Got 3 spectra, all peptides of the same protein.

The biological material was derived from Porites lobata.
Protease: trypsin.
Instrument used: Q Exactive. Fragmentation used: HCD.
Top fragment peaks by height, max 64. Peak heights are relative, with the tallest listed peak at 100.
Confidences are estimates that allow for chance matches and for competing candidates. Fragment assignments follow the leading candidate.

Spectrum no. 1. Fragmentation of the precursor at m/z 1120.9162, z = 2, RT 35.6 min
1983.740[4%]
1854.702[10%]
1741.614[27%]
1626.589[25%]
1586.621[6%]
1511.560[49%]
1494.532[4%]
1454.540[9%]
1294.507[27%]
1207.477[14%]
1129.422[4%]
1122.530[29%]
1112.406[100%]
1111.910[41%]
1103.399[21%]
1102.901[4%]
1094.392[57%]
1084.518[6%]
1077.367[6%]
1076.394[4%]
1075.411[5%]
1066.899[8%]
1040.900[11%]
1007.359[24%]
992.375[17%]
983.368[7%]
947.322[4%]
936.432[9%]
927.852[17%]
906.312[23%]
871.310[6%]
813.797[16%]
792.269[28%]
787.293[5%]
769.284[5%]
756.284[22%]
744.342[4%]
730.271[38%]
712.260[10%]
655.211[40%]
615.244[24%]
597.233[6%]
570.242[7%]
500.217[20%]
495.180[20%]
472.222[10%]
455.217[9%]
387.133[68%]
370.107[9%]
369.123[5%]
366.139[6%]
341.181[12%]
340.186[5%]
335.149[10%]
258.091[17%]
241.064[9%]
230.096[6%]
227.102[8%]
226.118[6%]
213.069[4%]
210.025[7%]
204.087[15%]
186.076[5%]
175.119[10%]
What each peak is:
y1 175.119
y2 335.149
y3 495.180
y4 655.211
y5 792.269
y6 906.312
y7 1007.359
y8 1094.392
y9 1207.477
y10 1294.507
y11 1454.540
y12 1511.560
y12++ 756.284
y13 1626.589
y13++ 813.797
y14 1741.614
y14++ 871.310
y15 1854.702
y15++ 927.852
y16 1983.740
y16++ 992.375
y17++ 1040.900
b2 258.091
b3 387.133
b4 500.217
b5 615.244
b6 730.271
b7 787.293
b8 947.322
b14 1586.621
y8-NH3 1077.367
y12-NH3 1494.532
y16-H2O++ 983.368
b3-H2O 369.123
b5-H2O 597.233
b6-H2O 712.260
b7-H2O 769.284
b10-H2O 1129.422
a2 230.096
a4 472.222
prec-H2O++ 1111.910
prec-NH3++ 1112.406
internal PE 227.102
internal PEL 340.186
internal PELD 455.217
internal PELDD 570.242
Peptide: C[+57.0215]PELDDGC[+57.0215]SLSTNHC[+57.0215]C[+57.0215]C[+57.0215]R
Probability: 0.99

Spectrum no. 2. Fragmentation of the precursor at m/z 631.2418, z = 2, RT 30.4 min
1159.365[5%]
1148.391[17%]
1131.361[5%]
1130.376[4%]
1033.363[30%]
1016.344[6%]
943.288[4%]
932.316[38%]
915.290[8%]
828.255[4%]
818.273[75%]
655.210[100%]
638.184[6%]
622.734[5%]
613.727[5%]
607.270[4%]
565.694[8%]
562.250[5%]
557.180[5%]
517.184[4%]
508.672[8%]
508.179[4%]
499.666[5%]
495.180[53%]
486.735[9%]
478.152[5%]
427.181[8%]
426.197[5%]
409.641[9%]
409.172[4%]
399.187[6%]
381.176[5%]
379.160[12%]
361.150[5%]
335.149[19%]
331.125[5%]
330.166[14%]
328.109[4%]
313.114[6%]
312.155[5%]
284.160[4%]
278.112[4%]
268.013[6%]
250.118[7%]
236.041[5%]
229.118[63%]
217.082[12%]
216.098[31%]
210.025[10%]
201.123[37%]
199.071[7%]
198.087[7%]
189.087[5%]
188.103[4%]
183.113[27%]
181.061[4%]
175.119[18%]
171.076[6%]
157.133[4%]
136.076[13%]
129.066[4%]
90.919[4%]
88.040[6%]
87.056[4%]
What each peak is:
y1 175.119
y2 335.149
y3 495.180
y4 655.210
y4++ 328.109
y5 818.273
y5++ 409.641
y6 932.316
y7 1033.363
y7++ 517.184
y8 1148.391
b2 229.118
b3 330.166
b5 607.270
y3-NH3 478.152
y4-NH3 638.184
y6-NH3 915.290
y7-NH3 1016.344
y7-H2O++ 508.179
y7-NH3++ 508.672
y8-H2O 1130.376
y8-NH3 1131.361
y8-H2O++ 565.694
b3-H2O 312.155
b4-H2O 426.197
b4-NH3 427.181
a2 201.123
prec-NH3++ 622.734
internal TN-CO 188.103
internal DT-CO 189.087
internal TN-H2O 198.087
internal DT-H2O 199.071
internal TN 216.098
internal DT 217.082
internal NY-CO 250.118
internal NY 278.112
internal DTN-H2O 313.114
internal DTN 331.125
internal TNY-H2O 361.150
internal TNY 379.160
imm(N) 87.056
imm(D) 88.040
imm(Y) 136.076
Peptide: LDTNYC[+57.0215]C[+57.0215]C[+57.0215]R
Probability: 0.99

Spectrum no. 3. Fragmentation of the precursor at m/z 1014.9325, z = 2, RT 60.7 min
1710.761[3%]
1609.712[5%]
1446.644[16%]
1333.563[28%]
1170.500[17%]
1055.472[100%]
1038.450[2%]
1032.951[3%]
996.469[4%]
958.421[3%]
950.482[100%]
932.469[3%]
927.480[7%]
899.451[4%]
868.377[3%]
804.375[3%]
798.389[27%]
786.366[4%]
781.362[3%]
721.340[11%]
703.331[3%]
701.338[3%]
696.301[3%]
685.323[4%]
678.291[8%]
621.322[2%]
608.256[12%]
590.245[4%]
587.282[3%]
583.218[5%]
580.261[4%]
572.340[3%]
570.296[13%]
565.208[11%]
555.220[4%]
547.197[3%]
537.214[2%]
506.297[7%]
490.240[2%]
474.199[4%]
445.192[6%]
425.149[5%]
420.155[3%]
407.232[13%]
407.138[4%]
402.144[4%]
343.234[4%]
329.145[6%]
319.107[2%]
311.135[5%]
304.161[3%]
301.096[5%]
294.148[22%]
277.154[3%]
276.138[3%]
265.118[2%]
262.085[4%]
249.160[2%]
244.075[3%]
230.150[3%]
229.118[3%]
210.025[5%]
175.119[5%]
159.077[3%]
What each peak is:
y1 175.119
y2 304.161
y3 490.240
y5 701.338
y6 798.389
y7 958.421
y8 1055.472
y9 1170.500
y10 1333.563
y11 1446.644
y12 1609.712
y13 1710.761
b2 159.077
b3 319.107
b4 420.155
b5 583.218
b6 696.301
y6-NH3 781.362
y8-NH3 1038.450
b3-H2O 301.096
b4-H2O 402.144
b5-H2O 565.208
b6-H2O 678.291
a5 555.220
internal TC[+57.0215]-H2O 244.075
internal YI-CO 249.160
internal TC[+57.0215] 262.085
internal TY 265.118
internal YI 277.154
internal C[+57.0215]TY-H2O 407.138
internal C[+57.0215]TY 425.149
Peptide: GTC[+57.0215]TYIYDPC[+57.0215]PPNWER
Probability: 0.99

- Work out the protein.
  Uncharacterized protein (PLOB_00001912, A0ABN8Q3T8).

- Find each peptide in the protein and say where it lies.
  GTCTYIYDPCPPNWER (32-47), LDTNYCCCR (228-236), CPELDDGCSLSTNHCCCR (276-293).

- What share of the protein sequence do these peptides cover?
  13% of the protein: 43 of 343 residues.